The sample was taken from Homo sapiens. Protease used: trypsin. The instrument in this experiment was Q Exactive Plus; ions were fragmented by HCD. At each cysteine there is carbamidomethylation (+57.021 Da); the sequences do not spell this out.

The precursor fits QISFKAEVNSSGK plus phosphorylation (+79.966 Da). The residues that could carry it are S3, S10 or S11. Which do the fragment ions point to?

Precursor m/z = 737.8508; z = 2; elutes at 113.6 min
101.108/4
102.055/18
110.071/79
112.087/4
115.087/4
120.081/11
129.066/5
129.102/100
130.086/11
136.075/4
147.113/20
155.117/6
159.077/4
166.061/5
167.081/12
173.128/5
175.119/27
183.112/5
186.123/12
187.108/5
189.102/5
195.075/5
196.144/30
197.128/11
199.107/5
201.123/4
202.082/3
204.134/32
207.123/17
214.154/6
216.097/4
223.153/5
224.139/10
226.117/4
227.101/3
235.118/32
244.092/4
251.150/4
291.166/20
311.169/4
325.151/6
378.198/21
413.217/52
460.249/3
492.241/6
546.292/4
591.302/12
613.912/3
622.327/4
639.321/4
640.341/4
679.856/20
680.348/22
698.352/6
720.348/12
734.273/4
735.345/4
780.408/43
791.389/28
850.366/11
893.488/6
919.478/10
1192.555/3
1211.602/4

Assigned site S3: QIS(+79.97)FKAEVNSSGK. ion(s): y4 at 378.198, y7 at 720.348 and y8 at 791.389 | fits: S3 | does not fit: S10. A fit to y3 at 291.166, y4 at 378.198 and y8 at 791.389 is obtained with S3 and not with S11.

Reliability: high, 99%
Ions assigned: 147.113 y1; 204.134 y2; 291.166 y3; 378.198 y4; 492.241 y5; 720.348 y7; 791.389 y8; 919.478 y9; 460.249 y9++; 129.102 y1-H2O; 130.086 y1-NH3; 186.123 y2-H2O; 187.108 y2-NH3; 224.139 b2-H2O; 311.169 b3-H3PO4; 214.154 a2; 101.108 immonium K; 102.055 immonium E; 120.081 immonium F